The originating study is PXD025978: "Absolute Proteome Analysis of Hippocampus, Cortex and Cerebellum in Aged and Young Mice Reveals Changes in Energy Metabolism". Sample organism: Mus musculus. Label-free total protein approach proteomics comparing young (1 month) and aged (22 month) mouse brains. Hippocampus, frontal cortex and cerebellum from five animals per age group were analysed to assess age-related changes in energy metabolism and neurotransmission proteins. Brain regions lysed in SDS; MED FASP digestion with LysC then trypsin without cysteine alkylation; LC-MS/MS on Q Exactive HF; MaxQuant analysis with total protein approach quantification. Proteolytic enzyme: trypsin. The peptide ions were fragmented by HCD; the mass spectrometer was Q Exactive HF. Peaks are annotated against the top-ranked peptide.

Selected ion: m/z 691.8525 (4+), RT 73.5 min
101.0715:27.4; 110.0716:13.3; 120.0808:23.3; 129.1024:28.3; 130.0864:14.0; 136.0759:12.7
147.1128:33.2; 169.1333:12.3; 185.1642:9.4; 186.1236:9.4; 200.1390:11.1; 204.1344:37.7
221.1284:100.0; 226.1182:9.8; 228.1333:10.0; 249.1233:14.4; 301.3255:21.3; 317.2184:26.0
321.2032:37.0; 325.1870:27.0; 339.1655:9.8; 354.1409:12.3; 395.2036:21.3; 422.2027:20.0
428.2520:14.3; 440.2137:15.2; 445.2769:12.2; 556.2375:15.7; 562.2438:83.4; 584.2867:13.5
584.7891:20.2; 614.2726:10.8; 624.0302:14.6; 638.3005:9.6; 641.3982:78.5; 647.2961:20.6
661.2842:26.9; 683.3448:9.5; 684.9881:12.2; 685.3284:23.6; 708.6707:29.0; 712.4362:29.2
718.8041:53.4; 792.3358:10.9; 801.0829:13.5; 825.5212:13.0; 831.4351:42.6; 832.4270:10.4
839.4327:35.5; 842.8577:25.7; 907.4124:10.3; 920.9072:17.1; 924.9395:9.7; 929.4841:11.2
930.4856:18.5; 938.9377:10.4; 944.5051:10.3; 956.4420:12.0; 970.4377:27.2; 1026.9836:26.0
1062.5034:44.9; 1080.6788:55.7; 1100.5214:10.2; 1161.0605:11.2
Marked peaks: 221.1284: a_2, 562.2438: b_13+++, 641.3982: y_6, 1080.6788: y_11, 1062.5034: b_18++, 204.1344: y_2, 321.2032: y_6++, 839.4327: y_22+++, 147.1128: y_1, 712.4362: y_7, 708.6707: b_18+++, 129.1024: y_1-H2O, 101.0715: Q immonium, 970.4377: b_16++, 325.1870: PVQ internal, 317.2184: y_3, 1026.9836: b_17++, 842.8577: b_13++, 685.3284: b_17+++ isotope, 120.0808: F immonium, 647.2961: b_16+++, 920.9072: b_15++, 249.1233: b_2, 428.2520: y_4-NH3, 130.0864: y_1-NH3, 801.0829: y_21+++, 110.0716: H immonium, 825.5212: y_8, 136.0759: Y immonium, 445.2769: y_4, 684.9881: b_17+++, 200.1390: VQ-CO internal, 614.2726: b_15+++, 228.1333: VQ internal, 186.1236: y_2-H2O
Candidates:
#1 TFDHYCEYRRTPN[Deamidated]GVVLAPVQLGK [0.75]